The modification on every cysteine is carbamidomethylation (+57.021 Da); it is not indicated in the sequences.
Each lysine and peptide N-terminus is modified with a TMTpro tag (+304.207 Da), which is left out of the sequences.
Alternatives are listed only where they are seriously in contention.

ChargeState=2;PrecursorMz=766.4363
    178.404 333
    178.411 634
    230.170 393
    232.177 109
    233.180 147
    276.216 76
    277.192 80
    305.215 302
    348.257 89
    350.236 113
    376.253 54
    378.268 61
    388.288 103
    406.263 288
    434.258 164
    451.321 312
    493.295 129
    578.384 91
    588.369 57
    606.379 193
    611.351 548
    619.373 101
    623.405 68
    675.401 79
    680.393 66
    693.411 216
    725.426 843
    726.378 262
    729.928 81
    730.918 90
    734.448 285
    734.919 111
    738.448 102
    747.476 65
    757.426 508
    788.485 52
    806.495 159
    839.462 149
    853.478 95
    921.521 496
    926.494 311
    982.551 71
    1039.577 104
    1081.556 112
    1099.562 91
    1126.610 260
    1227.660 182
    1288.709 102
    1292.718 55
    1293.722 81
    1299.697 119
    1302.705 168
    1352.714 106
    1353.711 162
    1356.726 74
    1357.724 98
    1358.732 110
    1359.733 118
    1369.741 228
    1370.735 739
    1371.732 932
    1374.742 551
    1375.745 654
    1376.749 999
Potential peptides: {"TSLSLDCK": "99%"}
Modified residues: only the fixed ones
Chemical formula: C53[13C]14H116N12[15N]4O21S
Precursor error: +0.5 ppm
Share of listed intensity explained: 32%
Bond coverage: 7 of 7
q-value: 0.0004
Protein match: Very large A-kinase anchor protein (CRYBG3, Q68DQ2)
Protein positions: 641-648
Organism: Homo sapiens
Measured neutral mass: 1530.858 Da
Residues the ladder does not order: none
Marked peaks:
611.351,y2
757.426,prec-H2O^2
921.521,b6
451.321,y1
926.494,y5
305.215,intact tag
406.263,b1
726.378,y3
1126.610,y7
693.411,b4
606.379,b3
806.495,b5
839.462,y4
493.295,b2
1081.556,b7
1039.577,y6
578.384,a3
675.401,b4-H2O
378.268,a1
588.369,b3-H2O
788.485,b5-H2O

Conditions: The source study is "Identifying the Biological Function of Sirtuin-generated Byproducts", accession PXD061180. The material is from Homo sapiens. Experimental condition: strain: HCT116; material: cell lysate; extract: soluble fraction after 48-58 °C heat gradient; multiplexed treatments: water control, O-acetyl-ADP-ribose, ADP-ribose, nicotinamide, NAD, AMP (1 mM each). The proteins were cleaved with trypsin. The measurements used Orbitrap Fusion Lumos as the mass spectrometer and HCD for fragmentation.